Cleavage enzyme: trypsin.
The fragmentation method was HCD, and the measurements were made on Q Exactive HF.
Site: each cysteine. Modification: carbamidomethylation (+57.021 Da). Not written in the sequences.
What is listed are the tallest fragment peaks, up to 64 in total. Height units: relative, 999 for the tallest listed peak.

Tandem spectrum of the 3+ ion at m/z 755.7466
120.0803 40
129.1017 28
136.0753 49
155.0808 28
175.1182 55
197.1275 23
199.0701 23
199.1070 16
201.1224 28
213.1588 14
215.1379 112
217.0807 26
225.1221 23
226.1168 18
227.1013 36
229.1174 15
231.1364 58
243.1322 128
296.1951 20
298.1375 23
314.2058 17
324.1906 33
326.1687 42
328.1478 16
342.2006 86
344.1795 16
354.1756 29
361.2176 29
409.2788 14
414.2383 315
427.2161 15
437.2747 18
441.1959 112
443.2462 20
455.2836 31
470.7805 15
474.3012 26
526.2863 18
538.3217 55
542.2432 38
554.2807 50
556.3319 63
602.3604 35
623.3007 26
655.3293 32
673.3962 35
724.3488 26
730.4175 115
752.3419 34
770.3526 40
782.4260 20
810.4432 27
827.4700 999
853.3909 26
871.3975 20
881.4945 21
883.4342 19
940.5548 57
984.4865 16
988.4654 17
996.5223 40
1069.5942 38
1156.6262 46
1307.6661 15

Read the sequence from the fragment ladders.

The precursor is at m/z 755.7466, its charge is 3+, and its neutral mass is 2264.218 Da.

y fragments, read from the C-terminus, starting with one water and one proton (19.018):
y1 175.1182: +156.1004 = R
y3 361.2176: +186.0994 = possibly S + V
y4 474.3012: +113.0836 = L/I
y5 602.3604: +128.0592 = Q
y6 673.3962: +71.0358 = A
y7 730.4175: +57.0213 = G
y8 827.4700: +97.0525 = P
y9 940.5548: +113.0848 = L/I
y10 1069.5942: +129.0394 = E
y11 1156.6262: +87.0320 = S
From: last y ion; to: whole peptide (MH+); difference: 1108.60 = a gap (residues unknown)

b series, N-terminal end first, starting from the mass of a proton (1.007):
b2 243.1322: +242.1249 = possibly E + L/I, or K + N
b3 342.2006: +99.0684 = V
b4 455.2836: +113.0830 = L/I
b5 556.3319: +101.0483 = T
b7 782.4260: +226.0941 = possibly E + P
b8 881.4945: +99.0685 = V
b9 996.5223: +115.0278 = D

Between the cleavages of b 996.5223 and y 1156.6262, by the precursor mass: 113.08 = L/I

So far the sequence reads [242.1249]VLT[226.0941]VDLSELPGAQL[186.0994]R, with masses in place of the unread parts. Each L may be isoleucine.

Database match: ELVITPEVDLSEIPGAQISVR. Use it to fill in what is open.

- EL: calculated 242.127, observed 242.1249
- PE: calculated 226.095, observed 226.0941
- SV: calculated 186.100, observed 186.0994
Its calculated mass is 2264.226 Da, and the precursor gives 2264.218.

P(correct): 0.99
Annotated peaks: int. PG (155.0808); y1 (175.1182); int. SE-18 (199.0701); int. TP (199.1070); int. LS (201.1224); int. LV (213.1588); a2 (215.1379); int. SE (217.0807); b2-18 (225.1221); int. PGA (226.1168); int. PE (227.1013); int. EV (229.1174); b2 (243.1322); a3 (314.2058); b3-18 (324.1906); int. PEV (326.1687); int. TPE (328.1478); b3 (342.2006); int. PGAQ (354.1756); y3 (361.2176); y8^2+ (414.2383); int. TPEV (427.2161); b4-18 (437.2747); int. PEVD (441.1959); int. LSEI (443.2462); b4 (455.2836); y9^2+ (470.7805); y4 (474.3012); b5-18 (538.3217); int. PEVDL (554.2807); b5 (556.3319); y5 (602.3604); y6 (673.3962); y7 (730.4175); b7 (782.4260); y8-17 (810.4432); y8 (827.4700); b8 (881.4945); y9 (940.5548); b9 (996.5223); y10 (1069.5942); y11 (1156.6262); b12-18 (1307.6661)